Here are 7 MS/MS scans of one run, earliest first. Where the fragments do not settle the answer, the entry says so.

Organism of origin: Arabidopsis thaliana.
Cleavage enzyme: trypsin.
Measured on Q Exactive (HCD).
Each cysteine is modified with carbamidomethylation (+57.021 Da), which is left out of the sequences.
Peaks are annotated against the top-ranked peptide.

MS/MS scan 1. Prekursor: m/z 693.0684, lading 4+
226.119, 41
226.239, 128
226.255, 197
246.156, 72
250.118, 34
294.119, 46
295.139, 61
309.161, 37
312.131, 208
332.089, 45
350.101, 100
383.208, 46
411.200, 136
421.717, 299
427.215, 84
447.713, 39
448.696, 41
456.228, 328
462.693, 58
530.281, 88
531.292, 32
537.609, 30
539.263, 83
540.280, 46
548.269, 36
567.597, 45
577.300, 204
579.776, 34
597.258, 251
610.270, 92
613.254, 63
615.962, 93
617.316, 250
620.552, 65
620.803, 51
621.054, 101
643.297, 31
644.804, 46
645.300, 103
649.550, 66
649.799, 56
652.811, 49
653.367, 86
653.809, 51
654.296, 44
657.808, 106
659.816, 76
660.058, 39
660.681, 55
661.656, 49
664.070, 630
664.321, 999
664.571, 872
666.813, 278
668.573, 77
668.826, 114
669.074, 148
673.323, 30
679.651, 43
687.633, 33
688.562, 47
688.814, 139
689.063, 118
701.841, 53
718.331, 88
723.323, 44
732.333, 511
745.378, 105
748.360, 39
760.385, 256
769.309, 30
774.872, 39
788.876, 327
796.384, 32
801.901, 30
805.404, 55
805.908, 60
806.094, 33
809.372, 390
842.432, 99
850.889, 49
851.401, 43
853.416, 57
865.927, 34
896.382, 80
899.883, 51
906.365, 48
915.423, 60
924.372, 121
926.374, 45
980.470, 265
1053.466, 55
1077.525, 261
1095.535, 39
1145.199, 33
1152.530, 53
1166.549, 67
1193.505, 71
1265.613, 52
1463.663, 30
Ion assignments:
| m/z | ion |
|---|---|
| 246.156 | y(2)+ +AR |
| 383.208 | y(3)+ +H |
| 530.281 | y(4)+ +F |
| 617.316 | y(5)+ +S |
| 309.161 | y(5)++ |
| 745.378 | y(6)+ +Q |
| 842.432 | y(7)+ +P |
| 421.717 | y(7)++ |
| 1193.505 | y(10)+ +PSS(ph) |
| 597.258 | y(10)++ |
| 653.809 | y(11)++ +I |
| 615.962 | y(16)+++ |
| 661.656 | y(17)+++ +H |
| 649.550 | y(23)++++ |
| 312.131 | b(3)+ +SSH |
| 411.200 | b(4)+ +V |
| 613.254 | b(6)+ +SD |
| 924.372 | b(9)+ +SSH |
| 462.693 | b(9)++ |
| 610.270 | b(12)++ +PPT |
| 666.813 | b(13)++ +L |
| 1463.663 | b(14)+ +M |
| 732.333 | b(14)++ |
| 788.876 | b(15)++ +I |
| 456.228 | y(8)-H3PO4++ |
| 1095.535 | y(10)-H3PO4+ |
| 548.269 | y(10)-H3PO4++ |
| 644.804 | y(11)-H2O++ |
| 294.119 | b(3)-H2O+ |
| 769.309 | b(8)-H2O+ |
| 906.365 | b(9)-H2O+ |
| 657.808 | b(13)-H2O++ |
| 723.323 | b(14)-H2O++ |
| 915.423 | b(18)-H3PO4++ |
| 896.382 | a(9)+ |
| 668.573 | p-H3PO4++++ |
| 688.562 | p-H2O++++ |
| 688.814 | p-NH3++++ |
| 653.367 | internal PPTLMI |
| 649.799 | y(23)++++ M+1 |
| 668.826 | p-H3PO4++++ M+1 |
| 669.074 | p-H3PO4++++ M+2 |
| 689.063 | p-NH3++++ M+1 |
Matches:
1. SSHVSDSSHPPTLMIPSS(ph)PQSFHAR [0.95]
Formula: C115H178N35O41PS
Cleavages seen: 16 of 24

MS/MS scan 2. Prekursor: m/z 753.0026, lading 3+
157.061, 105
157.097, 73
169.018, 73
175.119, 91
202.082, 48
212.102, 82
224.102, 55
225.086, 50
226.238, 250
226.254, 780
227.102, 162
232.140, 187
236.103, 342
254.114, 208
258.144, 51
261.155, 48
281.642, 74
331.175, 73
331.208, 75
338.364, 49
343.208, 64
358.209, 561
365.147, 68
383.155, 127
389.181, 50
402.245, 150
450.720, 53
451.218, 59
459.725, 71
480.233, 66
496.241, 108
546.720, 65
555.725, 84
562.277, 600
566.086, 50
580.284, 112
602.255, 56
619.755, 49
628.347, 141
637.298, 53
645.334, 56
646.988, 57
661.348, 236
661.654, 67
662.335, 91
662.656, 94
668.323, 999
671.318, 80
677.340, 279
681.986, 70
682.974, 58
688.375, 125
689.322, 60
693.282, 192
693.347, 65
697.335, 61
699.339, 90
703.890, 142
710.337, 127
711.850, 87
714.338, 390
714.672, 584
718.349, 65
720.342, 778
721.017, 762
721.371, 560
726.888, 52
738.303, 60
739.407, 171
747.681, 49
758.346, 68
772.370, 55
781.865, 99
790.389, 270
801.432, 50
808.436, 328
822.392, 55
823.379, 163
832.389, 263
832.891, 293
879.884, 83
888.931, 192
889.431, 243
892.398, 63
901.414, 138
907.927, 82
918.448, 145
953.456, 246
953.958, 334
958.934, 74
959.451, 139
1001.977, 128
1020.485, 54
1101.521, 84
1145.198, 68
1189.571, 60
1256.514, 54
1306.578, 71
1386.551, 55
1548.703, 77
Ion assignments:
| m/z | ion |
|---|---|
| 261.155 | y(2)+ +NK |
| 358.209 | y(3)+ +P |
| 822.392 | y(7)+ |
| 959.451 | y(8)+ +H |
| 480.233 | y(8)++ |
| 1101.521 | y(10)+ +AA |
| 781.865 | y(14)++ |
| 832.389 | y(15)++ +T |
| 888.931 | y(16)++ +L |
| 953.456 | y(17)++ +E |
| 1001.977 | y(18)++ +P |
| 668.323 | y(18)+++ |
| 697.335 | y(19)+++ +S |
| 718.349 | y(6)-NH3+ |
| 823.379 | y(15)-H2O++ |
| 157.061 | b(2)-H3PO4+ |
| 254.114 | b(3)-H3PO4+ |
| 383.155 | b(4)-H3PO4+ |
| 496.241 | b(5)-H3PO4+ |
| 901.414 | b(17)-H3PO4++ |
| 720.342 | p-H3PO4+++ |
| 832.891 | y(15)++ M+1 |
| 889.431 | y(16)++ M+1 |
| 953.958 | y(17)++ M+1 |
Matches:
1. S(ph)SPELTNM(ox)LSAAHSVYDPNK [0.55]
2. SS(ph)PELTNM(ox)LSAAHSVYDPNK [0.45]
The peaks do not settle the modification site.

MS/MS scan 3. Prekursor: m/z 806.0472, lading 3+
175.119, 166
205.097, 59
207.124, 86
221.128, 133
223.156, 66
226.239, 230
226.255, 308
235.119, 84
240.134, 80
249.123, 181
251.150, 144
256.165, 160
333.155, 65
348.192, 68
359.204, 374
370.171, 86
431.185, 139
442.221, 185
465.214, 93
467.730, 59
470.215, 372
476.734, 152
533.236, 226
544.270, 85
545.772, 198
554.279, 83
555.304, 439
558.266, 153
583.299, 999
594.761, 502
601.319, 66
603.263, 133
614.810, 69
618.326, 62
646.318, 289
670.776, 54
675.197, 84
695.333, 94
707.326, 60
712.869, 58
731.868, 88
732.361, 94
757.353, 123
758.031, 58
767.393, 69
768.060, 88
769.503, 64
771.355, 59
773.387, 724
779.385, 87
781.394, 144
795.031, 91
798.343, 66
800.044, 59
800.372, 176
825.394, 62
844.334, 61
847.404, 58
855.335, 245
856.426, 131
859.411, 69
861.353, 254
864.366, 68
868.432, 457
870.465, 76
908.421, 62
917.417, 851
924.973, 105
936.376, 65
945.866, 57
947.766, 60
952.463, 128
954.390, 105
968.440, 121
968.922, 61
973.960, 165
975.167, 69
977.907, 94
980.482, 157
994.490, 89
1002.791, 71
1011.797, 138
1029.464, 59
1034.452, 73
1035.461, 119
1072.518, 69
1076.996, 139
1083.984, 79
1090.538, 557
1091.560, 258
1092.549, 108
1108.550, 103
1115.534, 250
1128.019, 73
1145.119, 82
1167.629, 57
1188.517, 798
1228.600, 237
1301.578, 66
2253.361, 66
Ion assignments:
| m/z | ion |
|---|---|
| 175.119 | y(1)+ +R |
| 359.204 | y(3)+ +PS |
| 855.335 | y(7)+ |
| 1188.517 | y(10)+ +PHV |
| 594.761 | y(10)++ |
| 917.417 | y(16)++ |
| 973.960 | y(17)++ +I |
| 695.333 | y(18)+++ +H |
| 205.097 | b(2)+ +FG |
| 333.155 | b(3)+ +Q |
| 470.215 | b(4)+ +H |
| 583.299 | b(5)+ +I |
| 952.463 | b(9)+ |
| 476.734 | b(9)++ |
| 1115.534 | b(10)+ +Y |
| 558.266 | b(10)++ |
| 1228.600 | b(11)+ +I |
| 614.810 | b(11)++ |
| 731.868 | b(13)++ +PH |
| 781.394 | b(14)++ +V |
| 1029.464 | b(18)++ |
| 757.353 | y(7)-H3PO4+ |
| 856.426 | y(8)-H3PO4+ |
| 1090.538 | y(10)-H3PO4+ |
| 545.772 | y(10)-H3PO4++ |
| 868.432 | y(16)-H3PO4++ |
| 908.421 | y(16)-H2O++ |
| 924.973 | y(17)-H3PO4++ |
| 467.730 | b(9)-H2O++ |
| 980.482 | b(18)-H3PO4++ |
| 1072.518 | b(20)-H3PO4++ |
| 442.221 | a(4)+ |
| 555.304 | a(5)+ |
| 773.387 | p-H3PO4+++ |
| 800.044 | p-H2O+++ |
| 800.372 | p-NH3+++ |
| 207.124 | internal PH-CO |
| 223.156 | internal HI-CO |
| 235.119 | internal PH |
| 251.150 | internal HI |
| 370.171 | internal PGSQ |
| 533.236 | internal PGSQY |
| 646.318 | internal PGSQYI |
Matches:
1. FGQHIPGSQYIPHVSQNS(ph)PSR [0.90]
2. FGQHIPGSQYIPHVS(ph)QNSPSR [0.05]
The peaks do not settle the modification site.
Formula: C103H155N32O34P
Cleavages seen: 11 of 20

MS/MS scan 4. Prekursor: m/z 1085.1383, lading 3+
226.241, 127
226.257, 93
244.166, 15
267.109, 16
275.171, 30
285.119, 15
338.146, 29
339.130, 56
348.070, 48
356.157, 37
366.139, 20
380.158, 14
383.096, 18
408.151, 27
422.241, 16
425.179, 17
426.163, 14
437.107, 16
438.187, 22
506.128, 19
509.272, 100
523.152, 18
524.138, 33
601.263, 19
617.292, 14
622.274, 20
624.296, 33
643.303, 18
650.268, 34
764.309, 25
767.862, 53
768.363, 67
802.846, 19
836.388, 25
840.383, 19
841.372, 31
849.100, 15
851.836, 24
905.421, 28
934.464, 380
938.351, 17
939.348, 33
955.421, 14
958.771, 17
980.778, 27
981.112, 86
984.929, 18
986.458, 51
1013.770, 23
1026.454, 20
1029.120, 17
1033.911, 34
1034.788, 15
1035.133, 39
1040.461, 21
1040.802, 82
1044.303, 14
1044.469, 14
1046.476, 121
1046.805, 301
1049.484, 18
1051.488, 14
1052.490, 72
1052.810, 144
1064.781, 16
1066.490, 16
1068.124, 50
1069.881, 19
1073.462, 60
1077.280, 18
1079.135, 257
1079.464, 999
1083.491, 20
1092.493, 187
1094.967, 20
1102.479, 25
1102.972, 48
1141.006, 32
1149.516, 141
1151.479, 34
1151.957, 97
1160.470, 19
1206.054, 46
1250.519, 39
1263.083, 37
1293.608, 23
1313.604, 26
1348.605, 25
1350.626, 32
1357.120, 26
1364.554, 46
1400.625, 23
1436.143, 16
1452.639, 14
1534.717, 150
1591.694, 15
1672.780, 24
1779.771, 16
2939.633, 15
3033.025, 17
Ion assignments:
| m/z | ion |
|---|---|
| 275.171 | y(3)+ +GAK |
| 422.241 | y(4)+ +F |
| 509.272 | y(5)+ +S |
| 624.296 | y(6)+ +D |
| 934.464 | y(9)+ +PNV |
| 1049.484 | y(10)+ +D |
| 1293.608 | y(12)+ +PF |
| 1350.626 | y(13)+ +G |
| 1534.717 | y(15)+ +PS |
| 767.862 | y(15)++ |
| 836.388 | y(16)++ +H |
| 986.458 | y(18)++ +YH |
| 1092.493 | y(20)++ +PD |
| 1149.516 | y(21)++ +N |
| 1206.054 | y(22)++ +I |
| 1263.083 | y(23)++ +N |
| 1313.604 | y(24)++ +T |
| 1357.120 | y(25)++ +S |
| 1400.625 | y(26)++ +S |
| 1436.143 | y(27)++ +A |
| 383.096 | b(3)+ +QS(ph)S |
| 1160.470 | b(21)++ |
| 1083.491 | y(20)-H2O++ |
| 1141.006 | y(21)-NH3++ |
| 1348.605 | y(25)-NH3++ |
| 285.119 | b(3)-H3PO4+ |
| 356.157 | b(4)-H3PO4+ |
| 437.107 | b(4)-NH3+ |
| 523.152 | b(5)-H2O+ |
| 524.138 | b(5)-NH3+ |
| 938.351 | b(9)-H2O+ |
| 939.348 | b(9)-NH3+ |
| 851.836 | b(15)-NH3++ |
| 1151.479 | b(21)-H2O++ |
| 1151.957 | b(21)-NH3++ |
| 1364.554 | b(25)-NH3++ |
| 1052.490 | p-H3PO4+++ |
| 1079.135 | p-H2O+++ |
| 1079.464 | p-NH3+++ |
| 438.187 | internal YHH |
| 601.263 | internal PSGPFD |
| 650.268 | internal PDYHH |
| 768.363 | y(15)++ M+1 |
Matches:
1. QS(ph)SASSTNINPDYHHPSGPFDPNVDSFGAK [0.60]
2. QSS(ph)ASSTNINPDYHHPSGPFDPNVDSFGAK [0.35]
The peaks do not settle the modification site.

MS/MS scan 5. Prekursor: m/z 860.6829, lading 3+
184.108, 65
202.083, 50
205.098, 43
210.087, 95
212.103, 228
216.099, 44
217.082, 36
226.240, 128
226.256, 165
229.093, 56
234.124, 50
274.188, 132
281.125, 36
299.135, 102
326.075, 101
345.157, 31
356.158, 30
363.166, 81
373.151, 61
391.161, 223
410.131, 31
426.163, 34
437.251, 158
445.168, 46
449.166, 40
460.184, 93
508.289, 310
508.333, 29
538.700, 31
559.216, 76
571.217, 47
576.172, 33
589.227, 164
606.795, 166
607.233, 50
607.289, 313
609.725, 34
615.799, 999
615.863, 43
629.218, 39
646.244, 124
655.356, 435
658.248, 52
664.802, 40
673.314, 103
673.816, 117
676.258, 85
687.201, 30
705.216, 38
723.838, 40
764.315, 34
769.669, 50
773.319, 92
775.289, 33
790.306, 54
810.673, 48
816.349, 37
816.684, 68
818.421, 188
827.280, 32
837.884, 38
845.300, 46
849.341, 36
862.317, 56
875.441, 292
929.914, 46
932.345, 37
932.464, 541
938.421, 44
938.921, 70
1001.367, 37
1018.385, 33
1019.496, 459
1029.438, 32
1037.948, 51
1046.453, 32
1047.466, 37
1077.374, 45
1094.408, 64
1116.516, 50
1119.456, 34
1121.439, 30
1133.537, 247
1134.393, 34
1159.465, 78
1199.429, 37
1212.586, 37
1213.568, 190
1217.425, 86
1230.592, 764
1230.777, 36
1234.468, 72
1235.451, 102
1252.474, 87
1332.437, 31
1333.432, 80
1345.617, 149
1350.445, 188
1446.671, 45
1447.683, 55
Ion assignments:
| m/z | ion |
|---|---|
| 274.188 | y(2)+ +VR |
| 437.251 | y(3)+ +Y |
| 508.289 | y(4)+ +A |
| 655.356 | y(5)+ +F |
| 818.421 | y(6)+ +Y |
| 875.441 | y(7)+ +G |
| 932.464 | y(8)+ +G |
| 1019.496 | y(9)+ +S |
| 1133.537 | y(10)+ +N |
| 1230.592 | y(11)+ +P |
| 615.799 | y(11)++ |
| 1345.617 | y(12)+ +D |
| 673.314 | y(12)++ |
| 1446.671 | y(13)+ +T |
| 723.838 | y(13)++ |
| 837.884 | y(15)++ +NN |
| 938.421 | y(17)++ +SN |
| 1046.453 | y(19)++ +SE |
| 326.075 | b(3)+ +GTS(ph) |
| 576.172 | b(5)+ +YS |
| 705.216 | b(6)+ +E |
| 1350.445 | b(12)+ |
| 1116.516 | y(10)-NH3+ |
| 1212.586 | y(11)-H2O+ |
| 1213.568 | y(11)-NH3+ |
| 606.795 | y(11)-H2O++ |
| 607.289 | y(11)-NH3++ |
| 664.802 | y(12)-NH3++ |
| 1037.948 | y(19)-NH3++ |
| 391.161 | b(4)-H3PO4+ |
| 607.233 | b(6)-H3PO4+ |
| 687.201 | b(6)-H2O+ |
| 1252.474 | b(12)-H3PO4+ |
| 1332.437 | b(12)-H2O+ |
| 1333.432 | b(12)-NH3+ |
| 184.108 | internal PN-CO |
| 202.083 | internal SN |
| 212.103 | internal PN |
| 216.099 | internal NT |
| 217.082 | internal SE |
| 229.093 | internal NN |
| 281.125 | internal PNS-H2O |
| 299.135 | internal PNS |
| 356.158 | internal PNSG |
| 445.168 | internal ESNN |
| 673.816 | y(12)++ M+1 |
| 938.921 | y(17)++ M+1 |
| 1447.683 | y(13)+ M+1 |
Matches:
1. GTS(ph)YSESNNNTDPNSGGYFAYVR [0.60]
2. GT(ph)SYSESNNNTDPNSGGYFAYVR [0.40]
The peaks do not settle the modification site.

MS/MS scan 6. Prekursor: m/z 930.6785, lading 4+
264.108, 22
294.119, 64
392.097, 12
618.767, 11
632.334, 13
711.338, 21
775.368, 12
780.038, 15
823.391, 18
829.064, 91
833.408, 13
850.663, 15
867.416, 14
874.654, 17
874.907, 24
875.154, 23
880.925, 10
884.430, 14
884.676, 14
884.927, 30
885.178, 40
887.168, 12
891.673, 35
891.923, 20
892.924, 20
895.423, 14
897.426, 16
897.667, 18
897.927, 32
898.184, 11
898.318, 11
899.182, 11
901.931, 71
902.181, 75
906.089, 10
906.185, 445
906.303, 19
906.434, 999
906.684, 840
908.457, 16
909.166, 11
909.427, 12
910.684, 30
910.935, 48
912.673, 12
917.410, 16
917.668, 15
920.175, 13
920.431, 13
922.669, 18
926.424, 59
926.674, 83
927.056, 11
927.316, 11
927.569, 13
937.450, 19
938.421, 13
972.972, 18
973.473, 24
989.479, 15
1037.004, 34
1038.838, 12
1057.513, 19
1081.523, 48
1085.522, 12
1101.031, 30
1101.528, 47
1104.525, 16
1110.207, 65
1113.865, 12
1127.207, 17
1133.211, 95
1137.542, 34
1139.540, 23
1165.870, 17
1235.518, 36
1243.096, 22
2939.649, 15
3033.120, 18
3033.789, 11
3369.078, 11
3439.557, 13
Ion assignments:
| m/z | ion |
|---|---|
| 632.334 | y(5)+ |
| 972.972 | y(15)++ |
| 1037.004 | y(16)++ +Q |
| 1101.031 | y(17)++ +Q |
| 780.038 | y(18)+++ +H |
| 1243.096 | y(19)++ +F |
| 829.064 | y(19)+++ |
| 867.416 | y(20)+++ +D |
| 937.450 | y(22)+++ +PL |
| 989.479 | y(23)+++ +R |
| 1057.513 | y(25)+++ +GF |
| 1110.207 | y(27)+++ +SA |
| 392.097 | b(3)+ +S(ph)HS |
| 1235.518 | b(11)+ |
| 938.421 | b(23)+++ |
| 294.119 | b(3)-H3PO4+ |
| 909.427 | b(9)-H3PO4+ |
| 1137.542 | b(11)-H3PO4+ |
| 711.338 | b(13)-H3PO4++ |
| 775.368 | b(14)-H3PO4++ |
| 906.185 | p-H3PO4++++ |
| 926.424 | p-NH3++++ |
| 906.434 | p-H3PO4++++ M+1 |
| 906.684 | p-H3PO4++++ M+2 |
| 926.674 | p-NH3++++ M+1 |
| 973.473 | y(15)++ M+1 |
| 1101.528 | y(17)++ M+1 |
Matches:
1. S(ph)HSSAGFRPLDFHQQQQRPHFEDQFSQLER [0.75]
2. SHS(ph)SAGFRPLDFHQQQQRPHFEDQFSQLER [0.15]
The peaks do not settle the modification site.

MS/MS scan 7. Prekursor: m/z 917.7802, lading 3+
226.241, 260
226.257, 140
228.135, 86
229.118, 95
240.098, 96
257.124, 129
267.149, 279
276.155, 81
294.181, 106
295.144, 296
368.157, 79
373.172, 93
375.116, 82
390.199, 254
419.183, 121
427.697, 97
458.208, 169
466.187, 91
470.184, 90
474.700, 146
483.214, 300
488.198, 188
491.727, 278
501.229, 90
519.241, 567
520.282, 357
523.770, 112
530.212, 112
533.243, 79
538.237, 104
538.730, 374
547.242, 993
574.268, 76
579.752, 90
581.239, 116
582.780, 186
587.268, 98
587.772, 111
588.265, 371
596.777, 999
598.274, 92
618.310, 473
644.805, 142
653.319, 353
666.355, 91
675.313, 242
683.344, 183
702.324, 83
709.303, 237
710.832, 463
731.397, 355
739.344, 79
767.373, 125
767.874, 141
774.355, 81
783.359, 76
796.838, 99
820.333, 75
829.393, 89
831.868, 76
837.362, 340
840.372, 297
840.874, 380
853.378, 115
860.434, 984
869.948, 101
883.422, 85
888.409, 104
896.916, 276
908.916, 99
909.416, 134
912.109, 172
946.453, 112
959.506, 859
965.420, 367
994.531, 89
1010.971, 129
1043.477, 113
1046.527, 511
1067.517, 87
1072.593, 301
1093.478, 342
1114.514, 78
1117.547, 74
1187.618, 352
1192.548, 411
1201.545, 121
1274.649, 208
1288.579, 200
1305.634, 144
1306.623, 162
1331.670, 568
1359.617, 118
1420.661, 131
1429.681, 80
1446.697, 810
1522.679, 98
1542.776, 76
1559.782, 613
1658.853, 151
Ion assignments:
| m/z | ion |
|---|---|
| 276.155 | y(2)+ +EK |
| 390.199 | y(3)+ +N |
| 519.241 | y(4)+ +E |
| 618.310 | y(5)+ +V |
| 731.397 | y(6)+ +L |
| 860.434 | y(7)+ +E |
| 959.506 | y(8)+ +V |
| 1072.593 | y(9)+ +I |
| 1187.618 | y(10)+ +D |
| 1274.649 | y(11)+ +S |
| 1331.670 | y(12)+ +G |
| 1446.697 | y(13)+ +D |
| 1559.782 | y(14)+ +L |
| 1658.853 | y(15)+ +V |
| 581.239 | b(5)+ |
| 709.303 | b(6)+ +Q |
| 837.362 | b(7)+ +Q |
| 419.183 | b(7)++ |
| 965.420 | b(8)+ +Q |
| 483.214 | b(8)++ |
| 1093.478 | b(9)+ +Q |
| 547.242 | b(9)++ |
| 1192.548 | b(10)+ +V |
| 596.777 | b(10)++ |
| 1305.634 | b(11)+ +L |
| 653.319 | b(11)++ |
| 1420.661 | b(12)+ +D |
| 710.832 | b(12)++ |
| 739.344 | b(13)++ +G |
| 840.372 | b(15)++ +SD |
| 896.916 | b(16)++ +I |
| 946.453 | b(17)++ +V |
| 1010.971 | b(18)++ +E |
| 1067.517 | b(19)++ +L |
| 373.172 | y(3)-NH3+ |
| 501.229 | y(4)-H2O+ |
| 1429.681 | y(13)-NH3+ |
| 820.333 | b(7)-NH3+ |
| 474.700 | b(8)-NH3++ |
| 538.237 | b(9)-H2O++ |
| 538.730 | b(9)-NH3++ |
| 587.772 | b(10)-H2O++ |
| 588.265 | b(10)-NH3++ |
| 644.805 | b(11)-NH3++ |
| 702.324 | b(12)-NH3++ |
| 831.868 | b(15)-NH3++ |
| 888.409 | b(16)-NH3++ |
| 912.109 | p-NH3+++ |
| 228.135 | internal QV |
| 229.118 | internal LD |
| 257.124 | internal QQ |
| 375.116 | internal DGSD |
| 840.874 | b(15)++ M+1 |
Matches:
1. SNNHQQQQQVLDGSDIVELVENEK [0.99]
Formula: C113H183N35O45
Cleavages seen: 18 of 23